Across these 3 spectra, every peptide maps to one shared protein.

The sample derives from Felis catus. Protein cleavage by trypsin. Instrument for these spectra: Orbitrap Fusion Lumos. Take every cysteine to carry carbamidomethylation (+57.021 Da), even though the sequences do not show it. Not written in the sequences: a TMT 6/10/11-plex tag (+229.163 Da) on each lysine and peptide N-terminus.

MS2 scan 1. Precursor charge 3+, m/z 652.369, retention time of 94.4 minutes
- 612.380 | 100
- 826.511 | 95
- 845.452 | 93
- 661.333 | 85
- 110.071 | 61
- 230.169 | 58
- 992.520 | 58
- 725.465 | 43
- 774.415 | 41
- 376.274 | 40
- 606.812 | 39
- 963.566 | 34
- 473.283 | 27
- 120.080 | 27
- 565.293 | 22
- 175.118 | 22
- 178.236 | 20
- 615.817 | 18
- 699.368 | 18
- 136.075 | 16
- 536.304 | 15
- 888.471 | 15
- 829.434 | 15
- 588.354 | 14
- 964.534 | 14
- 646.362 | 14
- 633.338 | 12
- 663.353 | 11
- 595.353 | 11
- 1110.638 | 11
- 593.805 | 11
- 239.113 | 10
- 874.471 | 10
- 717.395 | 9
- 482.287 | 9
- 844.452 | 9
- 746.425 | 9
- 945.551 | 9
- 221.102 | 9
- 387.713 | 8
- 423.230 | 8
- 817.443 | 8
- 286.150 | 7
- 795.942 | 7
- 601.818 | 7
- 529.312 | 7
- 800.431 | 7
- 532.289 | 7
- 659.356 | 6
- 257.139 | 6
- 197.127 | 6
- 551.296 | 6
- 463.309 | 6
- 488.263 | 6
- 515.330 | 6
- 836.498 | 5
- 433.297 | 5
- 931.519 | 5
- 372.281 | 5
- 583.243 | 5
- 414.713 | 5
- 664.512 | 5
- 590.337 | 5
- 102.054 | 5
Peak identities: 612.380 is y5; 826.511 is y7; 845.452 is b7; 661.333 is b5; 110.071 is Imm-H; 230.169 is tag ion; 992.520 is b8; 725.465 is y6; 774.415 is b6; 606.812 is b10-H2O++; 963.566 is y8; 473.283 is y8-H2O++; 120.080 is Imm-F; 565.293 is b9++; 175.118 is y1; 615.817 is b10++; 646.362 is prec-H2O+++; 633.338 is a5; 663.353 is b11-H2O++; 595.353 is y5-NH3; 1110.638 is y9; 239.113 is int. HT; 482.287 is y8++; 746.425 is a6; 945.551 is y8-H2O; 221.102 is int. HT-H2O; 286.150 is y2-NH3; 532.289 is b4; 197.127 is int. PV; 515.330 is y4; 102.054 is Imm-E
Top candidate: GGTSEIAFHTIPVIQR
Posterior probability: 99%

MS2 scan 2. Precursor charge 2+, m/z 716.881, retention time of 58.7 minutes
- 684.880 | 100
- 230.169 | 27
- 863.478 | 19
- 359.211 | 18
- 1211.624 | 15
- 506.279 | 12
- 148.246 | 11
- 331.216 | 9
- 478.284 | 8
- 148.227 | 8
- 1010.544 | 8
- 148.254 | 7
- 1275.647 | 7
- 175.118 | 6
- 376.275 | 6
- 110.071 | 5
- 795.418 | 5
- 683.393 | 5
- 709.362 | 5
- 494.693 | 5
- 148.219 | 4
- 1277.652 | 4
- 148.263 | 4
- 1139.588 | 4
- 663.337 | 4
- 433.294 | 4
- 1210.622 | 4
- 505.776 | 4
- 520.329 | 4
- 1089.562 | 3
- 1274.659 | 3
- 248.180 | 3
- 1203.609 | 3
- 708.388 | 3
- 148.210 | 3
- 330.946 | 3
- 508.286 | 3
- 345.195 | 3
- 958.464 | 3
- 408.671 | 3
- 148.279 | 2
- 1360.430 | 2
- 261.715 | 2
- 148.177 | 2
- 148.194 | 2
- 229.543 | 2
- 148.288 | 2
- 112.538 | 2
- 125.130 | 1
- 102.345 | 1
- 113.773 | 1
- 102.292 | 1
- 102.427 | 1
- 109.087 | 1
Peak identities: 684.880 is prec-CH4SO++; 230.169 is tag ion; 863.478 is y6-CH4SO; 359.211 is b1; 506.279 is b2; 331.216 is a1; 478.284 is a2; 1010.544 is y7-CH4SO; 376.275 is y1; 683.393 is y4; 433.294 is y2; 520.329 is y3
Top candidate: EFPM[Oxidation]YSGK
Posterior probability: 99%

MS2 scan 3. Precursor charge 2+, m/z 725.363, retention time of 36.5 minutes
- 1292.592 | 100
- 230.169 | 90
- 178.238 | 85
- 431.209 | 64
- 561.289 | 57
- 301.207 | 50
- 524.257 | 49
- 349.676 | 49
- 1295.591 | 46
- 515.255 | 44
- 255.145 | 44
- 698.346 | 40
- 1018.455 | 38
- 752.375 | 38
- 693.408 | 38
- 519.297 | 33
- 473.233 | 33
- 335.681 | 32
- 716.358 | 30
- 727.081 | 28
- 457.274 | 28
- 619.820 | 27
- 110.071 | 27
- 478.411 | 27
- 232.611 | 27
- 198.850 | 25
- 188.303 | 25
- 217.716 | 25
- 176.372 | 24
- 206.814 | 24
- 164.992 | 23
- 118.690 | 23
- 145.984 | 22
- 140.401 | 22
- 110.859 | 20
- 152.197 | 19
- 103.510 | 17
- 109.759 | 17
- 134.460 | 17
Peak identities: 230.169 is tag ion; 431.209 is b5++; 561.289 is b3; 301.207 is b1; 524.257 is b7++; 515.255 is b7-H2O++; 255.145 is y2-NH3; 698.346 is b4; 752.375 is y6; 716.358 is prec-H2O++; 110.071 is Imm-H
Top candidate: AMEHYVSMPR
Posterior probability: 99%

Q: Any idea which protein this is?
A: All-trans-retinol 13,14-reductase (RETSAT, A0ABI7W0M5).

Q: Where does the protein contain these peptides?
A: EFPMYSGK (169-176), GGTSEIAFHTIPVIQR (297-312), AMEHYVSMPR (422-431).

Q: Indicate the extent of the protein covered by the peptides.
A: 6% of the protein: 34 of 611 residues.